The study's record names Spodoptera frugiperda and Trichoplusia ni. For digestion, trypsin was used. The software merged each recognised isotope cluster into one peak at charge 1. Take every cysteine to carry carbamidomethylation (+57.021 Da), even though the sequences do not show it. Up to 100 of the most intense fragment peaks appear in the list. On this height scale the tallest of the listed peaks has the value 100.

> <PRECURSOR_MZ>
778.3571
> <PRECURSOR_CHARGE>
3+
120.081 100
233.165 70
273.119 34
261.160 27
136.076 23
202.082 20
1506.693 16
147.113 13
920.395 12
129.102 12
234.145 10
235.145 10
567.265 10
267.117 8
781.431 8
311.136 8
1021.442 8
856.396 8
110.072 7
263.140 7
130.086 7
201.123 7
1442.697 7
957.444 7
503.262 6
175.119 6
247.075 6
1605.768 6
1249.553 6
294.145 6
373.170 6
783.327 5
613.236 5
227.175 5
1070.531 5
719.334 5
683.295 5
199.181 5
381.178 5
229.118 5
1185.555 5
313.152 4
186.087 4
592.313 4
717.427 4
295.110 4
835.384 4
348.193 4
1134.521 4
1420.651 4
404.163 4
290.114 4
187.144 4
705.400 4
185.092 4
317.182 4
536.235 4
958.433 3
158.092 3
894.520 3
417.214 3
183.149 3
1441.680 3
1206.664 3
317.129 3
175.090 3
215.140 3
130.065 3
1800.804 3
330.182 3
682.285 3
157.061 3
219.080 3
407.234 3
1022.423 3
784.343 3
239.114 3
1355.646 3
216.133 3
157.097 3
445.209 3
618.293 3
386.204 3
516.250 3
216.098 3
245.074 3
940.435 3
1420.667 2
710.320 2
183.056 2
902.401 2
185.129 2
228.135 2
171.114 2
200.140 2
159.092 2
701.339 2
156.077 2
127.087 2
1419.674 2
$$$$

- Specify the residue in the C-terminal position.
  Lysine, written K.

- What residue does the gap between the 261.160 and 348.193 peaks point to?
  The gap amounts to 87.033; the matching residue is serine (S) at residue mass 87.032.

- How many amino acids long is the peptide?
  Length: 20 residues.

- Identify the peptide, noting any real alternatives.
  1. FLSNAMYSGLDITHTDWM[Oxidation]SK [high]

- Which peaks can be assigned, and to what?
  immonium H 110.072
immonium F 120.081
y1-H2O 129.102
y1-NH3 130.086
immonium Y 136.076
y1 147.113
internal-NA-CO 158.092
immonium W 159.092
internal-GL 171.114
internal-NA 186.087
internal-IT-CO 187.144
internal-LS 201.123
internal-SN 202.082
internal-IT 215.140
y2-H2O 216.133
internal-LD 229.118
a2 233.165
y2 234.145
internal-TH 239.114
b2 261.160
internal-MY-CO 267.117
internal-SNA 273.119
internal-MY 295.110
internal-NAM 317.129
y3-CH4SO 317.182
b3-H2O 330.182
b3 348.193
internal-SGLD 373.170
y3 381.178
internal-LSNA 386.204
internal-SNAM 404.163
b4-NH3 445.209
y4-CH4SO 503.262
b5-NH3 516.250
y4 567.265
y5-CH4SO 618.293
y5 682.285
y12-H2O++ 701.339
y12++ 710.320
y6-CH4SO 719.334
y6 783.327
y14++ 835.384
y7-CH4SO 856.396
y7 920.395
y8-CH4SO 957.444
y8 1021.442
y9-CH4SO 1070.531
y9 1134.521
y10-CH4SO 1185.555
y10 1249.553
y12 1419.674
y12 iso1 1420.667
y13-CH4SO 1442.697
y13 1506.693
y15 1800.804